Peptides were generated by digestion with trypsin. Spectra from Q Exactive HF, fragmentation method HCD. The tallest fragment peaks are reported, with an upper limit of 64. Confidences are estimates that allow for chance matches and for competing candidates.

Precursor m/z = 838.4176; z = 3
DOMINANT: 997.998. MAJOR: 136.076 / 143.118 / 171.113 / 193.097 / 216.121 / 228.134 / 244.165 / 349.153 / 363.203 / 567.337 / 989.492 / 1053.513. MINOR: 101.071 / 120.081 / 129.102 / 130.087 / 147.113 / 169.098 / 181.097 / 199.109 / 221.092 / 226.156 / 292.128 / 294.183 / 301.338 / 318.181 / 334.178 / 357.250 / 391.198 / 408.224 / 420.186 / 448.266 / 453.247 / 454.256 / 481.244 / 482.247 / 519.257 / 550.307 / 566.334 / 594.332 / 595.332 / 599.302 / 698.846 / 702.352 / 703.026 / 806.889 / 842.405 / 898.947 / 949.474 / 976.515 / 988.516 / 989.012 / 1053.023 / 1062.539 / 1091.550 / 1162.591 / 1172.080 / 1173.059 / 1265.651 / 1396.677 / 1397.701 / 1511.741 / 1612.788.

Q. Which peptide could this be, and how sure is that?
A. AVGYQPTLATDMGTMQERITTTK [0.99]

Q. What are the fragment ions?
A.
Imm-Q: 101.071
y1-H2O: 129.102
y1-NH3: 130.087
Imm-Y: 136.076
a2: 143.118
y1: 147.113
b2: 171.113
internal PT-H2O: 181.097
internal GY-CO: 193.097
internal PT: 199.109
internal GY: 221.092
b3: 228.134
internal YQ: 292.128
internal GYQ: 349.153
a4: 363.203
b4: 391.198
b5: 519.257
internal PTLATD: 599.302
y12++: 698.846
y14++: 806.889
y15++: 842.405
y16++: 898.947
y17++: 949.474
y18-NH3++: 989.492
y18++: 997.998
y19-H2O++: 1053.023
y19-NH3++: 1053.513
y21++: 1172.080
y11: 1265.651
y12: 1396.677